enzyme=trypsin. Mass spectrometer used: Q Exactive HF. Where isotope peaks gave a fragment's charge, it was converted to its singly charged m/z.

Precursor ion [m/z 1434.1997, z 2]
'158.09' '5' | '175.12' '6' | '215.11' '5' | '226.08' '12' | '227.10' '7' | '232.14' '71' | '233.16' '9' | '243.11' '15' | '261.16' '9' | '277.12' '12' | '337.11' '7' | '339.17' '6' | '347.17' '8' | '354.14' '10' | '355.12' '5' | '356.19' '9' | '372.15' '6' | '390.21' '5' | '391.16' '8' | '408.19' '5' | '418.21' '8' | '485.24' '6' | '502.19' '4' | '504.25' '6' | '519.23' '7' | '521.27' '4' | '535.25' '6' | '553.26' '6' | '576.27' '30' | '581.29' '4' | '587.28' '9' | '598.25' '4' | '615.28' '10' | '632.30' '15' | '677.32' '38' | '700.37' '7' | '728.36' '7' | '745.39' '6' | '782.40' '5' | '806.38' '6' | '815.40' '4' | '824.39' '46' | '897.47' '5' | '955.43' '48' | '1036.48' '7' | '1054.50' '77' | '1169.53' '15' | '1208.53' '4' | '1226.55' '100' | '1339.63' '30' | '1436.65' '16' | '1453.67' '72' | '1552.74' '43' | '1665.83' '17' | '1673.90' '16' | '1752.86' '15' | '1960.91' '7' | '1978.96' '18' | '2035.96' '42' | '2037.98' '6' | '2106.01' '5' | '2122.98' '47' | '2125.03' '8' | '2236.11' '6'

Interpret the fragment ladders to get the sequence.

With a charge of 2+, the precursor at m/z 1434.1997 amounts to 2866.385 Da as a neutral molecule.

y ions read from the C-terminal end; the starting point is water plus a proton (19.018):
y1 175.12: +156.10 = R
y2 232.14: +57.02 = G
y3 347.17: +115.03 = D
y4 418.21: +71.04 = A
y6 576.27: +158.06 = a gap that may be A + S, or G + T (this step gives no order)
y7 677.32: +101.05 = T
y8 824.39: +147.07 = F
y9 955.43: +131.04 = M
y10 1054.50: +99.07 = V
y11 1169.53: +115.03 = D
y12 1226.55: +57.02 = G
y13 1339.63: +113.08 = L/I
y14 1453.67: +114.04 = N
y15 1552.74: +99.07 = V
y16 1665.83: +113.09 = L/I
y17 1752.86: +87.03 = S
y19 1978.96: +226.10 = a gap that may be E + P (this step gives no order)
The gap from the last y ion to the whole peptide (MH+) is 888.43, which corresponds to a stretch of undetermined residues

b series read N-terminus first; origin at a proton (1.007):
b2 261.16: +260.15 = a gap that may be F + L/I (this step gives no order)
b3 390.21: +129.05 = E
b4 504.25: +114.04 = N
b5 632.30: +128.05 = Q
b6 745.39: +113.09 = L/I

b 745.39 plus y 1978.96 differs from the neutral mass plus two protons by 144.05 = a gap that may be G + S (this step gives no order)

Partial sequence: (260.15 Da)ENQL(144.05 Da)(226.10 Da)SLVNLGDVMFT(158.06 Da)ADGR. L = Leu or Ile.

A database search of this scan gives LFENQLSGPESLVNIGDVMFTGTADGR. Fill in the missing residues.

LF accounts for the 260.15 gap (calc. 260.152).
SG accounts for the 144.05 gap (calc. 144.053).
PE accounts for the 226.10 gap (calc. 226.095).
GT accounts for the 158.06 gap (calc. 158.069).
The peptide's calculated mass is 2866.381 Da.

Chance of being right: 99%
Fragment assignments: 158.09: y1-NH3 | 175.12: y1 | 215.11: y2-NH3 | 227.10: internal PE | 232.14: y2 | 233.16: a2 | 243.11: internal NQ | 261.16: b2 | 277.12: internal FE | 347.17: y3 | 356.19: internal NQL | 390.21: b3 | 391.16: internal FEN | 418.21: y4 | 485.24: internal ENQL | 504.25: b4 | 576.27: y6 | 615.28: b5-NH3 | 632.30: b5 | 677.32: y7 | 728.36: b6-NH3 | 745.39: b6 | 806.38: y8-H2O | 815.40: b7-NH3 | 824.39: y8 | 955.43: y9 | 1036.48: y10-H2O | 1054.50: y10 | 1169.53: y11 | 1208.53: y12-H2O | 1226.55: y12 | 1339.63: y13 | 1436.65: y14-NH3 | 1453.67: y14 | 1552.74: y15 | 1665.83: y16 | 1752.86: y17 | 1978.96: y19